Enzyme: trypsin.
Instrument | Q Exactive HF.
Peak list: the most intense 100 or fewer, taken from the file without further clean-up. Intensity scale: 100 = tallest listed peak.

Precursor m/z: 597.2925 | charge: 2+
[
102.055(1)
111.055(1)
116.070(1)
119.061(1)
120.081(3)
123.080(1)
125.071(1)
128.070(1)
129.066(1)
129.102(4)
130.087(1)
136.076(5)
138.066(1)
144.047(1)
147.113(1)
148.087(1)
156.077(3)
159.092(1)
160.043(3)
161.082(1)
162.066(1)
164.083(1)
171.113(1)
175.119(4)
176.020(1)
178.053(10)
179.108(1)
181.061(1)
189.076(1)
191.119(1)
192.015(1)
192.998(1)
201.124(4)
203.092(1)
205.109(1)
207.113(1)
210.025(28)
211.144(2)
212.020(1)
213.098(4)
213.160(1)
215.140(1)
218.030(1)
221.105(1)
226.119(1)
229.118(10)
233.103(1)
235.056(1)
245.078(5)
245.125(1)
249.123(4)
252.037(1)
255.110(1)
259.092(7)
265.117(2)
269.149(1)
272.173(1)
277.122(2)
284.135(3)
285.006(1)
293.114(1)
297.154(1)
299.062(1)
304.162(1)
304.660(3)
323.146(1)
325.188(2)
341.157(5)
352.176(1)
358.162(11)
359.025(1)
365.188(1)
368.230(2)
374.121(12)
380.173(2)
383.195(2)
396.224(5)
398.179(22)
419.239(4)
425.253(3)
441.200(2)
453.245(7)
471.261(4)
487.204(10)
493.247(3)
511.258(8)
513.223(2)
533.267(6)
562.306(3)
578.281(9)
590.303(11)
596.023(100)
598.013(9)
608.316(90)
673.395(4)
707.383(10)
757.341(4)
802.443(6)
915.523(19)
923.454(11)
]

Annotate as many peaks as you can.
| m/z | ion |
|---|---|
| 156.077 | y1 |
| 213.098 | y2 |
| 284.135 | y3 |
| 341.157 | y4 |
| 398.179 | y5 |
| 511.258 | y6 |
| 608.316 | y7 |
| 304.660 | y7²⁺ |
| 707.383 | y8 |
| 229.118 | b2 |
| 358.162 | b3 |
| 487.204 | b4 |
| 138.066 | y1-H2O |
| 323.146 | y4-H2O |
| 201.124 | a2 |
| 129.066 | internal GA |
| 171.113 | internal LG |
| 211.144 | internal PL |
| 245.078 | internal DE |
| 259.092 | internal EE |
| 325.188 | internal PLGG |
| 374.121 | internal DEE |
| 396.224 | internal PLGGA |
| 453.245 | internal PLGGAG |
| 102.055 | immonium E |

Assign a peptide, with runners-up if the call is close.
LDEEVPLGGAGH (99%)

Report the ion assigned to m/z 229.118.
What appears at m/z 229.118 is b2, namely the first 2 residues (LD), charge 1+.

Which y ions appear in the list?
y1, y2, y3, y4, y5, y6, y7 and y8.

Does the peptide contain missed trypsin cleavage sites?
Zero missed sites.